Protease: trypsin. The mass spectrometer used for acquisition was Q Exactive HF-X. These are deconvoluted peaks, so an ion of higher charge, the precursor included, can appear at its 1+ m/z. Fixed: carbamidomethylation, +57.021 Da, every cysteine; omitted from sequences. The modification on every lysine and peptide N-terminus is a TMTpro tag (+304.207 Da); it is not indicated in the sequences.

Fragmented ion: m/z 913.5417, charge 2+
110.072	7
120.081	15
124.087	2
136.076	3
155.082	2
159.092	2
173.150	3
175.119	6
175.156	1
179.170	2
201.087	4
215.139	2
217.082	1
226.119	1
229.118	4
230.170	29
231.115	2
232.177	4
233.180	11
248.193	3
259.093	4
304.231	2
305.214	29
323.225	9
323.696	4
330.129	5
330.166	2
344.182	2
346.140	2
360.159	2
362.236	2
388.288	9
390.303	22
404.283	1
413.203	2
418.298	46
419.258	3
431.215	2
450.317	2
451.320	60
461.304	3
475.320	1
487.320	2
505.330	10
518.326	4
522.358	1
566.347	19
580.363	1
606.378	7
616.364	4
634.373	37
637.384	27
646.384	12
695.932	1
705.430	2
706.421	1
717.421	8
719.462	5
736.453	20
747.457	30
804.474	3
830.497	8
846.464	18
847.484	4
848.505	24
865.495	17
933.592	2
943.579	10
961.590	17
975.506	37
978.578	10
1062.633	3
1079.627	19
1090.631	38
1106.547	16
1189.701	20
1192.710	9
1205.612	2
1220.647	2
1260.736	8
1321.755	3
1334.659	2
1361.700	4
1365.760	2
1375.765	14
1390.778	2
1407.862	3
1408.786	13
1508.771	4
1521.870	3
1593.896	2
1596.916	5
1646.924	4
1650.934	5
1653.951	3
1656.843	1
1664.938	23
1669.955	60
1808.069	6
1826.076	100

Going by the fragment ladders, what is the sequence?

The neutral mass of the precursor (m/z 913.5417, 2+) is 1825.069 Da.

y-ion series, C-terminus onward, starting at 19.018 (water plus a proton):
y1 451.320: +432.302 = K(+304.21)
y2 566.347: +115.027 = D
y3 637.384: +71.037 = A
y4 736.453: +99.069 = V
y5 865.495: +129.042 = E
y6 978.578: +113.083 = L/I
y7 1079.627: +101.049 = T
y8 1192.710: +113.083 = L/I
y9 1321.755: +129.045 = E
y10 1408.786: +87.031 = S
From the last y ion up to MH+: 417.29 = L/I with the terminal +304.21

The b-ion series, read from the N-terminus, with a start of 1.007 (one proton):
b1 418.298: +417.291 = L/I with the terminal +304.21
b2 505.330: +87.032 = S
b3 634.373: +129.043 = E
b4 747.457: +113.084 = L/I
b5 848.505: +101.048 = T
b6 961.590: +113.085 = L/I
b7 1090.631: +129.041 = E
b8 1189.701: +99.070 = V
b9 1260.736: +71.035 = A
b10 1375.765: +115.029 = D
What is left from the last b ion to MH+ less water: 432.30 = K(+304.21)

So the match is ISEITLEVADK, and its mass works out to 1825.069 Da. The masses do not tell L from I, so that choice is not read from the ladders.

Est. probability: 99%
Fragment ions:
215.14 → internal IT
217.08 → internal SE
229.12 → internal EV
305.21 → cleaved tag
330.17 → internal SEI
344.18 → internal EIT
390.30 → a(1)
418.30 → b(1)
431.22 → internal SEIT
451.32 → y(1)
487.32 → b(2)-18
505.33 → b(2)
566.35 → y(2)
606.38 → a(3)
616.36 → b(3)-18
634.37 → b(3)
637.38 → y(3)
719.46 → a(4)
736.45 → y(4)
747.46 → b(4)
830.50 → b(5)-18
847.48 → y(5)-18
848.51 → b(5)
865.50 → y(5)
933.59 → a(6)
943.58 → b(6)-18
961.59 → b(6)
978.58 → y(6)
1062.63 → a(7)
1079.63 → y(7)
1090.63 → b(7)
1189.70 → b(8)
1192.71 → y(8)
1260.74 → b(9)
1321.76 → y(9)
1375.77 → b(10)
1390.78 → y(10)-18
1408.79 → y(10)
1826.08 → precursor